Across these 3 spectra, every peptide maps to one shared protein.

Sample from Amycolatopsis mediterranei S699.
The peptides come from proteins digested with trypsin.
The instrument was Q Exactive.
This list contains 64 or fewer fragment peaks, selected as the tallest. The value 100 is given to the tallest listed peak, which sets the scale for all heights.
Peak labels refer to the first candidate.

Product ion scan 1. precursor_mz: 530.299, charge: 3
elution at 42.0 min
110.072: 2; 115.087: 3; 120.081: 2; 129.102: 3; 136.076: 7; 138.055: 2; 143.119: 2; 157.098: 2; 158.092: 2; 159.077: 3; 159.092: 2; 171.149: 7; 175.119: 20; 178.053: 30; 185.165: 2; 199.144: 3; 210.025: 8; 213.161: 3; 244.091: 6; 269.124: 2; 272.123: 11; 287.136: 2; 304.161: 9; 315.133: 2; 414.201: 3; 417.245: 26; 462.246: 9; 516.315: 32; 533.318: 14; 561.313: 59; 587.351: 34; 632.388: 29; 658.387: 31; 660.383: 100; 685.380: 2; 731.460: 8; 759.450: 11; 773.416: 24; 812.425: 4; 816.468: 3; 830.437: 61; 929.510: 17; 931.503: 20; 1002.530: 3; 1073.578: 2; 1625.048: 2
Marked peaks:
y1 +R: 175.119
y2 +E: 304.161
y3 +L: 417.245
y4 +V: 516.315
y5 +A: 587.351
y6 +A: 658.387
y7 +D: 773.416
y8 +G: 830.437
y9 +V: 929.510
b4: 462.246
b5 +V: 561.313
b6 +V: 660.383
b7 +V: 759.450
b8 +G: 816.468
b9 +D: 931.503
b10 +A: 1002.530
b11 +A: 1073.578
y1-NH3: 158.092
y2-NH3: 287.136
y8-H2O: 812.425
a5: 533.318
a6: 632.388
a7: 731.460
int GV-CO: 129.102
int GV: 157.098
int TG: 159.077
int VV-CO: 171.149
int VL-CO: 185.165
int VV: 199.144
int VL: 213.161
int GDA: 244.091
int VGD: 272.123
int GDAA: 315.133
immonium F: 120.081
Candidates, best first:
* RFTGVVVGDAAVLER 0.99

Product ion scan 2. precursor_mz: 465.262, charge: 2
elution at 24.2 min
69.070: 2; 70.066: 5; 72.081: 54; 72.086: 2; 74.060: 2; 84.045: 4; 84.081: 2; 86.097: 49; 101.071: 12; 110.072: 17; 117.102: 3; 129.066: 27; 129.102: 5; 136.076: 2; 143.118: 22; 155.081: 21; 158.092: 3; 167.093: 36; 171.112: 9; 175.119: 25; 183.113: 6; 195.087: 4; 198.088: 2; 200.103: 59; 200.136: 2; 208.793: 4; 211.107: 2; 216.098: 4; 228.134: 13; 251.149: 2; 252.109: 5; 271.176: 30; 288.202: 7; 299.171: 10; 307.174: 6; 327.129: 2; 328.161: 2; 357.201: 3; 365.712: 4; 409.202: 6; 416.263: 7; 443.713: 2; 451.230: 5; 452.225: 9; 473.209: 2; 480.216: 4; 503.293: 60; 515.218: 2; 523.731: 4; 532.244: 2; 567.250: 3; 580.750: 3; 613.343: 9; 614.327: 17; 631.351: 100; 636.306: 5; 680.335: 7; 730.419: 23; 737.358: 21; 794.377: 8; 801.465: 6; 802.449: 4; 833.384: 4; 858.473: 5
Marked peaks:
y1 +R: 175.119
y2 +I: 288.202
y3 +Q: 416.263
y4 +S: 503.293
y5 +Q: 631.351
y6 +V: 730.419
y6^2: 365.712
y8 +GA: 858.473
b2 +AG: 129.066
b3 +A: 200.103
b4 +V: 299.171
y1-NH3: 158.092
y2-NH3: 271.176
y5-H2O: 613.343
y5-NH3: 614.327
y5-H2O^2: 307.174
y6-NH3^2: 357.201
a2: 101.071
int AV-CO: 143.118
int AV: 171.112
int QS-H2O: 198.088
int QS: 216.098
int VQ: 228.134
immonium V: 72.081
immonium Q-NH3: 84.045
immonium L/I: 86.097
Candidates, best first:
* AGAVQSQIR 0.99

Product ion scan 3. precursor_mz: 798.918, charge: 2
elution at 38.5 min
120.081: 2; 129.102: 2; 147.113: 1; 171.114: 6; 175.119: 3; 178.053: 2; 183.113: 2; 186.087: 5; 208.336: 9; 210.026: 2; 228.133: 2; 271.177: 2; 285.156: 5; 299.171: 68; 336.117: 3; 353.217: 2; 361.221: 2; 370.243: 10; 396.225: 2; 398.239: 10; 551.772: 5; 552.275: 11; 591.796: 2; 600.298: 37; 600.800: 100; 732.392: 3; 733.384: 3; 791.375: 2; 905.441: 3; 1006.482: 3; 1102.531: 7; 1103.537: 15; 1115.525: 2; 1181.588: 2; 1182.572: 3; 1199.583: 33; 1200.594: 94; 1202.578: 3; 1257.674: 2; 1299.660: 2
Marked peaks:
y1 +R: 175.119
y3 +SV: 361.221
y6 +ELE: 732.392
y10: 1102.531
y10^2: 551.772
y11 +P: 1199.583
y11^2: 600.298
b2 +LG: 171.114
b3 +Q: 299.171
b4 +V: 398.239
y11-H2O: 1181.588
y11-NH3: 1182.572
y11-NH3^2: 591.796
b8-NH3: 733.384
a3: 271.177
a4: 370.243
int GQV: 285.156
Candidates, best first:
* LGQVPPTGDELESVR 0.99

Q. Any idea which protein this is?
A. Peptidase M16 (RAM_05845, A0A9R0NSA7).

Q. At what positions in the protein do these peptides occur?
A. AGAVQSQIR (265-273), LGQVPPTGDELESVR (356-370), RFTGVVVGDAAVLER (431-445).

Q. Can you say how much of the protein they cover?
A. 39 of the 459 residues, or 8%.